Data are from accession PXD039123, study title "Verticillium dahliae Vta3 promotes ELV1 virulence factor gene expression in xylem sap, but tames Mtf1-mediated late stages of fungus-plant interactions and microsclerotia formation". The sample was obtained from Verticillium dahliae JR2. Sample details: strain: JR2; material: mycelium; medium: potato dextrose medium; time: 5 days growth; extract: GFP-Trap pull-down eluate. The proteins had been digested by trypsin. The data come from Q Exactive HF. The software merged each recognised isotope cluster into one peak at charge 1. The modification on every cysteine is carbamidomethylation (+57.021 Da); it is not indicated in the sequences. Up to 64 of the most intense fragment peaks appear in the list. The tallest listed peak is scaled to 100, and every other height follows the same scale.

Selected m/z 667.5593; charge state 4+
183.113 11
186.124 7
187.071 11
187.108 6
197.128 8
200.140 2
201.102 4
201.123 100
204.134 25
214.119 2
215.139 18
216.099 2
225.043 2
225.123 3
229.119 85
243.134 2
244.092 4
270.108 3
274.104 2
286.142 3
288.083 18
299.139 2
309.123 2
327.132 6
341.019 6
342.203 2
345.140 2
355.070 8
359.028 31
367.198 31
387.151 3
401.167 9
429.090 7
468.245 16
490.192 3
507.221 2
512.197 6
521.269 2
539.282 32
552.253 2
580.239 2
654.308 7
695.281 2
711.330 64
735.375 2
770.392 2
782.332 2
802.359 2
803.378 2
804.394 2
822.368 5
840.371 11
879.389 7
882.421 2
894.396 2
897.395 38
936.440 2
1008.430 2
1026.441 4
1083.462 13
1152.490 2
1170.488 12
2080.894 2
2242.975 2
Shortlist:
1. VELDGDVNGHKFSVSGEGEGDATYGK (prob. 99%)
Monoisotopic mass: 2666.2096 Da
Error: -0.6 ppm
Bond coverage: 13 of 25
Protein match: Green fluorescent protein (GFP, P42212)
Measured neutral mass: 2666.208 Da
Cleavage: one end was not made by the enzyme
Stretches of unproven order: V1-E2, D4-V14, G25-K26
Fragment assignments: 204.134: y2; 367.198: y3; 468.245: y4; 539.282: y5; 654.308: y6; 711.330: y7; 840.371: y8; 897.395: y9; 1026.441: y10; 1083.462: y11; 1170.488: y12; 229.119: b2; 342.203: b3; 186.124: y2-H2O; 187.108: y2-NH3; 521.269: y5-H2O; 822.368: y8-H2O; 879.389: y9-H2O; 1008.430: y10-H2O; 1152.490: y12-H2O; 201.123: a2; 187.071: internal GE; 214.119: internal VN; 215.139: internal EL-CO; 225.123: internal EL-H2O; 243.134: internal EL; 244.092: internal GEG; 274.104: internal SGE; 286.142: internal LDG; 288.083: internal DGD; 345.140: internal GDAT; 387.151: internal DGDV; 401.167: internal LDGD